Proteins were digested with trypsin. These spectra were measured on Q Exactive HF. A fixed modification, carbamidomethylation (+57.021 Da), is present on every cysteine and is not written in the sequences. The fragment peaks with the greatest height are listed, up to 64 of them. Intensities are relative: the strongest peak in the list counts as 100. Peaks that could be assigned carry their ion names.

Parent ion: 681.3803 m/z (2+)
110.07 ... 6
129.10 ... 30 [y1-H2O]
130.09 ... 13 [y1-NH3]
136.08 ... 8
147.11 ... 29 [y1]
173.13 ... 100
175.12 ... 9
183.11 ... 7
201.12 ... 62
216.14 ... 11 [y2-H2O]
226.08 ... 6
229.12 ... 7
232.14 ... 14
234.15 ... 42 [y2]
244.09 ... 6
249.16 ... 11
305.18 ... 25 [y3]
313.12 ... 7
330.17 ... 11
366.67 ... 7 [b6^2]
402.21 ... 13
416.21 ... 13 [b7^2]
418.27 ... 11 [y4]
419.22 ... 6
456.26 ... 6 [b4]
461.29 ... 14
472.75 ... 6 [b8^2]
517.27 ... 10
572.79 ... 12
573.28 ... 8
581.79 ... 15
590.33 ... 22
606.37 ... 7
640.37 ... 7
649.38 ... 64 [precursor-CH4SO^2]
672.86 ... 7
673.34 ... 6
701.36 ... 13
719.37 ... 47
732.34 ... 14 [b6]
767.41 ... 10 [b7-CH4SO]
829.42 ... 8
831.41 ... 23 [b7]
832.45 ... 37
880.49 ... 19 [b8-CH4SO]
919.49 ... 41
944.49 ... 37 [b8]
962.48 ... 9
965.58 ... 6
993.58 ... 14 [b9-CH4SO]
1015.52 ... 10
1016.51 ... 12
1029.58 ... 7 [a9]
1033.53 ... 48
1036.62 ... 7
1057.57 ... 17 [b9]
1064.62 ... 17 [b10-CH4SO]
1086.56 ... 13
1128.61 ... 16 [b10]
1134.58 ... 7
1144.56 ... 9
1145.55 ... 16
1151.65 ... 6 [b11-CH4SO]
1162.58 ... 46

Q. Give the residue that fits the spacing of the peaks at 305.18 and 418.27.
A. Spacing 113.09 -> leucine or isoleucine (L/I), residue mass 113.08.

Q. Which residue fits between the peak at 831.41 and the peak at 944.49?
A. For a gap of 113.08, the match is leucine or isoleucine (L/I), with residue mass 113.08.

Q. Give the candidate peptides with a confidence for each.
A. VRAEM[Oxidation]EVLLASK (0.99)

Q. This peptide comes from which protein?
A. Plectin (PLEC, Q15149), residues 1897 to 1908.

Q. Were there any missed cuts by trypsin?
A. After R2; 1 in total.

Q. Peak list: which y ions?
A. y1, y2, y3 and y4.

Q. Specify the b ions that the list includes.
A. b4, b6, b7, b8, b9 and b10.